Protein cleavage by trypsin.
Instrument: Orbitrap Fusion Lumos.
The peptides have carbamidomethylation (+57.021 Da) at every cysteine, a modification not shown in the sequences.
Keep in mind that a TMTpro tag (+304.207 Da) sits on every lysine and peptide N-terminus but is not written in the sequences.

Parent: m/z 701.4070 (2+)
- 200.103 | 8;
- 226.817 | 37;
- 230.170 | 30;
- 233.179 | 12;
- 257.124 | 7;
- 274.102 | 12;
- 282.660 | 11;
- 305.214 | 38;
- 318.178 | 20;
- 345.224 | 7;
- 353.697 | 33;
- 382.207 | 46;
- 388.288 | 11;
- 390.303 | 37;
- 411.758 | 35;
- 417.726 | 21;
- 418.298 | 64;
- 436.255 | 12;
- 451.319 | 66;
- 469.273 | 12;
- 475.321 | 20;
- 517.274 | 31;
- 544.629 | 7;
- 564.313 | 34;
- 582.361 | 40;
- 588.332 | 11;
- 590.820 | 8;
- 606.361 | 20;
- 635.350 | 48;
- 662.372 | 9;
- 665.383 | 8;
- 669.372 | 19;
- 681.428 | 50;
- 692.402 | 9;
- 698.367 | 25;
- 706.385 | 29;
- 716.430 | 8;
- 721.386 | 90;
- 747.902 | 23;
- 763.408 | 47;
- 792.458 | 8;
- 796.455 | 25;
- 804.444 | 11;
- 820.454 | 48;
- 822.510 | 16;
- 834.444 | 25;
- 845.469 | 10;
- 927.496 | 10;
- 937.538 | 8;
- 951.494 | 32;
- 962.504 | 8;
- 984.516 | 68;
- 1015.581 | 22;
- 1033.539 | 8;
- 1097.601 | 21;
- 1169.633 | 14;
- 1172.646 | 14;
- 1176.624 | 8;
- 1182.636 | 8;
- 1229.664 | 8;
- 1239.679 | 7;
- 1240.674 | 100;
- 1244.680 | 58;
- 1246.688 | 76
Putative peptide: LGMDVMK - likely; or IGMDVMK - long shot
Mass alone cannot separate the I and L versions.
Fragment annotation for the leading candidate:
y(1) +K 451.32
y(2) +M 582.36
y(3) +V 681.43
y(4) +D 796.46
y(5) +M 927.50
y(6) +G 984.52
b(1) +L 418.30
b(2) +G 475.32
b(3) +M 606.36
b(4) +D 721.39
b(5) +V 820.45
b(6) +M 951.49
a(1) 390.30
a(5) 792.46
p-H2O^2 692.40
tag ion 305.21